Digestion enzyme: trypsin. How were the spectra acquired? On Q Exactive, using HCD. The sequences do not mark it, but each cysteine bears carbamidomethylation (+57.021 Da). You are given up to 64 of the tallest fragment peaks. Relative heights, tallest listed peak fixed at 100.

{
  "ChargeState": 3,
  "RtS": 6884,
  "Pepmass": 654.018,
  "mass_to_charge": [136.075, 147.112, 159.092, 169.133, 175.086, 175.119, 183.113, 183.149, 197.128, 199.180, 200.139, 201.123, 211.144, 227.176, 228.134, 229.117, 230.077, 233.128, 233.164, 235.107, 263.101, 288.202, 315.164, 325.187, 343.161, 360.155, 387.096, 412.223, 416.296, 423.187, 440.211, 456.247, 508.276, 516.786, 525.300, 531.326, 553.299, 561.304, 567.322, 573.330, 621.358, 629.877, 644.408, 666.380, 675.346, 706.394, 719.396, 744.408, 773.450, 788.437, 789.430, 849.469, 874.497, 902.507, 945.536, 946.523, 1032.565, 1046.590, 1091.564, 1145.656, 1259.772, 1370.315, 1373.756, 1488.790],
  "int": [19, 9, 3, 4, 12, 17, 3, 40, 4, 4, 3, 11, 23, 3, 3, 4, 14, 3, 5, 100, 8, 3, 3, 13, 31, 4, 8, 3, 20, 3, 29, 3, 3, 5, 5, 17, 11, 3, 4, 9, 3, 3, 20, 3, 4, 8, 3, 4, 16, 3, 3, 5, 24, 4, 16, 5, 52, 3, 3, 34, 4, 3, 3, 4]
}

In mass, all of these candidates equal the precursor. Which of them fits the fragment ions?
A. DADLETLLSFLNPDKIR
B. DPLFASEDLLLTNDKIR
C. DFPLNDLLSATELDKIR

Final answer: C, DFPLNDLLSATELDKIR. Matching the b and y ions to the spectrum gives 5 for A, 6 for B and 18 for C.

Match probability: 0.99
Annotated peaks: y1 at 175.12; y2 at 288.20; y3 at 416.30; y4 at 531.33; y5 at 644.41; y6 at 773.45; y7 at 874.50; y8 at 945.54; y9 at 1032.57; y9^2+ at 516.79; y10 at 1145.66; y10^2+ at 573.33; y11^2+ at 629.88; y12 at 1373.76; y13^2+ at 744.41; y15^2+ at 849.47; b2 at 263.10; b3 at 360.16; y3-NH3^2+ at 200.14; y9-NH3^2+ at 508.28; y11-NH3^2+ at 621.36; a2 at 235.11; internal-LS-H2O at 183.11; internal-PL-CO at 183.15; internal-LL-CO at 199.18; internal-LS at 201.12; internal-PL at 211.14; internal-LL at 227.18; internal-LN at 228.13; internal-DL at 229.12; internal-ND at 230.08; internal-PLN at 325.19; internal-LND at 343.16; internal-PLND at 440.21; internal-LNDL at 456.25; internal-PLNDL at 553.30; internal-PLNDLL at 666.38